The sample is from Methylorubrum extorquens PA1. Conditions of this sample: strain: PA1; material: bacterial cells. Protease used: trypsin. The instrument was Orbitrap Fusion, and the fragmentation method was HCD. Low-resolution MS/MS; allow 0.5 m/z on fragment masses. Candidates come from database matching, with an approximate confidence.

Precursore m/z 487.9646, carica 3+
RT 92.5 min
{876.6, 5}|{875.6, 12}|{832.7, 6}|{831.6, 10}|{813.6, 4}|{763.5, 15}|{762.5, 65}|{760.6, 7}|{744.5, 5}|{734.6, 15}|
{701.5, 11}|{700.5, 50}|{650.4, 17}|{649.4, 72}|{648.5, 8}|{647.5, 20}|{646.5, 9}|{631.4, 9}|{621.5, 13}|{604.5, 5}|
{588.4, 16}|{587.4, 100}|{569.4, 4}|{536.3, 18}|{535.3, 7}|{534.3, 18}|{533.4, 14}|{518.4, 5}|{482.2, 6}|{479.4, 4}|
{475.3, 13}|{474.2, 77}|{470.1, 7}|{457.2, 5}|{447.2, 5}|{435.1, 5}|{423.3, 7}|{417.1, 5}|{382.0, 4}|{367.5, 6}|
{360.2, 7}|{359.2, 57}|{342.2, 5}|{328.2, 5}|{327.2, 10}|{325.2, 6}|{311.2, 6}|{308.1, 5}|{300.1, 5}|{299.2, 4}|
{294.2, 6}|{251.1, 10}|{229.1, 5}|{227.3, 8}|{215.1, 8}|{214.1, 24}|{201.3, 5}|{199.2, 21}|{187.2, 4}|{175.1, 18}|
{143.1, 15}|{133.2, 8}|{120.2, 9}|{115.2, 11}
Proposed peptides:
  LHGLDLLIIDALR | confident, 99%
Formula: C67H116N18O18
Calculated monoisotopic mass: 1460.8715 Da
Precursor error: +0.3 ppm
Cleavages seen: 8 of 12
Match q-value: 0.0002
Precursor neutral mass: 1460.872 Da
Annotation: 175.1 is y1 | 359.2 is y3 | 474.2 is y4 | 587.4 is y5 | 700.5 is y6 | 813.6 is y7 | 251.1 is b2 | 536.3 is b5 | 649.4 is b6 | 325.2 is b6^2 | 762.5 is b7 | 382.0 is b7^2 | 875.6 is b8 | 631.4 is b6-H2O | 744.5 is b7-H2O | 360.2 is y3 iso1 | 475.3 is y4 iso1 | 588.4 is y5 iso1 | 650.4 is b6 iso1 | 701.5 is y6 iso1 | 763.5 is b7 iso1 | 876.6 is b8 iso1